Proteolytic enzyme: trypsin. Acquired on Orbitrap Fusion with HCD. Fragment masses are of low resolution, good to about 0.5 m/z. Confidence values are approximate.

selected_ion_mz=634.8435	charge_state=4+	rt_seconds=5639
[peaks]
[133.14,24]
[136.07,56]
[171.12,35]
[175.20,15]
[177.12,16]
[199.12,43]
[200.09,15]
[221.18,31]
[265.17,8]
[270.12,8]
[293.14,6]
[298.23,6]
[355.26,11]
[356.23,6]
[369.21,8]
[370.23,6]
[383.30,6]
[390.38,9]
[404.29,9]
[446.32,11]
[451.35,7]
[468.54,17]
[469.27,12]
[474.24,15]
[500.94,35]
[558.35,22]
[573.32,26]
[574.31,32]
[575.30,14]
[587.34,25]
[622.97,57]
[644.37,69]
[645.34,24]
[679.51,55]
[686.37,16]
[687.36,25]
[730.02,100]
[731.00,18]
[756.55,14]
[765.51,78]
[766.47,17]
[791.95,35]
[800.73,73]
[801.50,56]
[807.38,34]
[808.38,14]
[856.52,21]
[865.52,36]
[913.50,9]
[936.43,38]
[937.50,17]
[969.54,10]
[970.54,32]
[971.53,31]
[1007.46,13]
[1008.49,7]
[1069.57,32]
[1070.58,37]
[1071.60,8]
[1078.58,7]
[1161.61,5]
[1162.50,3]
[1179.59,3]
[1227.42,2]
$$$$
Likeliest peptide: RFGLLGYEAATLEDVGREIGLTR, near certain, 99%
Mods: none
Chemical formula: C112H182N32O35
Precursor mass error: +0.1 ppm
Share of listed intensity explained: 56%
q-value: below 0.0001
Observed mass: 2535.345 Da
Identified fragments:
730.02	y13 2+
765.51	y14 2+
800.73	y15 2+
644.37	b6
622.97	y11 2+
136.07	imm Y
679.51	y12 2+
936.43	b8
865.52	y16 2+
500.94	y9 2+
807.38	b7
587.34	b5
645.34	b6 iso1
558.35	y10 2+
856.52	y16-H2O 2+
937.50	b8 iso1
175.20	y1
474.24	b4
808.38	b7 iso1
756.55	y14-H2O 2+
1007.46	b9
446.32	y4
404.29	b7 2+
1078.58	b10
1008.49	b9 iso1
451.35	y8 2+
1161.61	b11-H2O
1179.59	b11